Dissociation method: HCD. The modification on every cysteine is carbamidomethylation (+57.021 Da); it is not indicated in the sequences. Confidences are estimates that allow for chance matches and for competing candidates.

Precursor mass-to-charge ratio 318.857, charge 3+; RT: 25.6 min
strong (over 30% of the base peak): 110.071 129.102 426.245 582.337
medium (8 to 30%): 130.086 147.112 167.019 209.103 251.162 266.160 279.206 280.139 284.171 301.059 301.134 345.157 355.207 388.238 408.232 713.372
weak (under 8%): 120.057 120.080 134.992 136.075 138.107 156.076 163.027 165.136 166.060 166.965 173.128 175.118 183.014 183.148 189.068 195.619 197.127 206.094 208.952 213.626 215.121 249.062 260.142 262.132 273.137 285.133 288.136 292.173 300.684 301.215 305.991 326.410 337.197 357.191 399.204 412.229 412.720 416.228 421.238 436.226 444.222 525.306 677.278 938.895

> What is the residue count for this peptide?
Residue count: 9.

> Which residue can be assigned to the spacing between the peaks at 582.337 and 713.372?
Delta = 131.035; match: methionine (M) (residue mass 131.040).

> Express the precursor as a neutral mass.
953.549 Da, where the mass equals 3 times (m/z − 1.00728).

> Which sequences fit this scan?
IKMGVAAHK - 0.99

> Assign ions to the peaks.
129.102 → y1-H2O
110.071 → immonium H
426.245 → y4
582.337 → y6
284.171 → y2
266.160 → y2-H2O
713.372 → y7
355.207 → y3
147.112 → y1
280.139 → int(AAH)
130.086 → y1-NH3
408.232 → y4-H2O
421.238 → y8²⁺
288.136 → int(MGV)
213.626 → y4²⁺
357.191 → y7²⁺
416.228 → int(KMGV)
337.197 → y3-H2O

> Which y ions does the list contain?
y1, y2, y3, y4, y6, y7 and y8.

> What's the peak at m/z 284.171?
The peak at m/z 284.171 comes from y2, that is, the last 2 residues (HK), charge 1+.

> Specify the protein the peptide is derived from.
Protein S100-A8 (S100A8, P05109), residues 76 to 84.